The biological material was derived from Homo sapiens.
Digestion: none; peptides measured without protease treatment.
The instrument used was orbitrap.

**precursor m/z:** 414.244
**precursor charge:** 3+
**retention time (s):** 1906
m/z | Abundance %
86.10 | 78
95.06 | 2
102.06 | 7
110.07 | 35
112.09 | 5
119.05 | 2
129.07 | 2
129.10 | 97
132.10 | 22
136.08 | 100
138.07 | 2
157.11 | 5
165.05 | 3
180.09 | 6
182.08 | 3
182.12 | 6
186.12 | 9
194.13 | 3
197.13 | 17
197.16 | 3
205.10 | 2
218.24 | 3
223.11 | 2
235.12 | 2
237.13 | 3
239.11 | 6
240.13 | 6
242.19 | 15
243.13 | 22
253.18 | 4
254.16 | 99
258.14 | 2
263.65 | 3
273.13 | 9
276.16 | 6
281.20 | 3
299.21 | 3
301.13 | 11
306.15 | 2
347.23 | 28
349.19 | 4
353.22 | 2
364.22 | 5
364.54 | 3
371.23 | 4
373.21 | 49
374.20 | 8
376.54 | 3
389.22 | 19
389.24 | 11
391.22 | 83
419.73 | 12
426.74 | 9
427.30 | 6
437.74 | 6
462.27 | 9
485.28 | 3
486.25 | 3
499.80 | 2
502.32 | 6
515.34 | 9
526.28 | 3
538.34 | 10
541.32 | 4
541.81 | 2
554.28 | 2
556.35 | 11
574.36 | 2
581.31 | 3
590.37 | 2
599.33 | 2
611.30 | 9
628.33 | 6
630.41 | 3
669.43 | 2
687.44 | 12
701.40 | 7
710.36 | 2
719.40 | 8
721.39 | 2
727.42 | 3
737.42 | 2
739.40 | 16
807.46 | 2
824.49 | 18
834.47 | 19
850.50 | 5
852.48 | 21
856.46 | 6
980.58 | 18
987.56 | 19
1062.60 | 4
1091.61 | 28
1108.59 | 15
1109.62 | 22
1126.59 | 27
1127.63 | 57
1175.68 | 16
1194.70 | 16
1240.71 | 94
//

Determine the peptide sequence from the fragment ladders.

Neutral precursor mass: 1239.710 Da, from m/z 414.244 at charge 3+.

Take water plus a proton (19.018) as the start and read the y series from the C-terminus:
y1 132.10: +113.08 = L/I
y3 389.24: +257.14 = a gap that could be E + K, or R + T
y4 502.32: +113.08 = L/I
y5 630.41: +128.09 = K
y6 687.44: +57.03 = G
y7 850.50: +163.06 = Y
y8 987.56: +137.06 = H
What remains between the final y ion and the whole peptide (MH+)? 253.16 = a gap that could be P + R

b ladder from the N-terminus, baseline proton = 1.007:
b2 254.16: +253.15 = a gap that could be P + R
b3 391.22: +137.06 = H
b4 554.28: +163.06 = Y
b5 611.30: +57.02 = G
b6 739.40: +128.10 = K
b7 852.48: +113.08 = L/I
b8 980.58: +128.10 = K
b9 1109.62: +129.04 = E
From the final b ion to the full peptide (MH+, water subtracted): 113.09 = L/I

Putting the steps together: [gap 253.15]HYGKLKEL. This is not a full sequence. Each L may be isoleucine.

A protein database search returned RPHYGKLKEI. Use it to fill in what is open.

- RP: calculated 253.154, observed 253.15
The whole peptide comes to 1239.709 Da, against 1239.710 measured.

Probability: 99%
Fragment matches: 132.10 y1 +I | 389.24 y3 +KE | 502.32 y4 +L | 630.41 y5 +K | 687.44 y6 +G | 850.50 y7 +Y | 987.56 y8 +H | 254.16 b2 +RP | 391.22 b3 +H | 554.28 b4 +Y | 611.30 b5 +G | 306.15 b5 2+ | 739.40 b6 +K | 852.48 b7 +L | 426.74 b7 2+ | 980.58 b8 +K | 1109.62 b9 +E | 243.13 y2-H2O | 371.23 y3-H2O | 669.43 y6-H2O | 485.28 y8-H2O 2+ | 237.13 b2-NH3 | 373.21 b3-H2O | 374.20 b3-NH3 | 721.39 b6-H2O | 834.47 b7-H2O | 1091.61 b9-H2O | 526.28 a4 | 824.49 a7 | 1240.71 p | 186.12 internal GK | 235.12 internal PH | 240.13 internal KE-H2O | 242.19 internal KL | 258.14 internal KE | 273.13 internal HY-CO | 299.21 internal GKL | 301.13 internal HY | 349.19 internal YGK | 427.30 internal GKLK | 86.10 Imm-L/I | 102.06 Imm-E | 110.07 Imm-H | 112.09 Imm-R-NH3 | 136.08 Imm-Y